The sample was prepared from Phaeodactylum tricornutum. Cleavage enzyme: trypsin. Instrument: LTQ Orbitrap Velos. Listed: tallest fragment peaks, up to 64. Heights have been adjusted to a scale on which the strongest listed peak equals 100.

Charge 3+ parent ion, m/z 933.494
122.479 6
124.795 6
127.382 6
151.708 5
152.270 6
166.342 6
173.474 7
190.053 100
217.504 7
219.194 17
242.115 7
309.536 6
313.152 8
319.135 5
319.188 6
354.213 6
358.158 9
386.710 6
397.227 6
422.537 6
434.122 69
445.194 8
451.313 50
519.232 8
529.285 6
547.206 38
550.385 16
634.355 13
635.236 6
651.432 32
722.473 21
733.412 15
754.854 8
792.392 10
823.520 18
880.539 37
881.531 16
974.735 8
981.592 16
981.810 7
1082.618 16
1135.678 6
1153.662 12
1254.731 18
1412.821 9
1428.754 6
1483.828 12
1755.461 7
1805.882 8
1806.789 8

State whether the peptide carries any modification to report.
The answer is yes: acetylation on the N-terminus, oxidation on M1 and an iTRAQ 8-plex tag on K25.

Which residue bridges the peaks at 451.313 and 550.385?
The interval measures 99.072 and matches valine (V), residue mass 99.068.

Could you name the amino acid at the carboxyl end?
Lysine, i.e. K.

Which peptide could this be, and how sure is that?
[Acetyl]-M[Oxidation]EDLSTASPILVASATATTGTATVK[iTRAQ8plex] (near certain, 99%)

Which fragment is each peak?
- 451.313: y1
- 550.385: y2
- 651.432: y3
- 722.473: y4
- 823.520: y5
- 880.539: y6
- 981.592: y7
- 1082.618: y8
- 1153.662: y9
- 1254.731: y10
- 1483.828: y13
- 190.053: b1
- 434.122: b3
- 547.206: b4
- 1135.678: y9-H2O
- 733.412: y13-H2O^2
- 358.158: int(EDL)
- 445.194: int(EDLS)

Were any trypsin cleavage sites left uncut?
Zero.

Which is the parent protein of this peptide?
NmrA-like domain-containing protein (PTTT1_LOCUS7629, A0A8J9S3J2), residues 1 to 25.

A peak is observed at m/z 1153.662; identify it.
mz=1153.662; ion=y9; description=the last 9 residues (ATTGTATVK), charge 1+

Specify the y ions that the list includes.
y1, y2, y3, y4, y5, y6, y7, y8, y9, y10 and y13.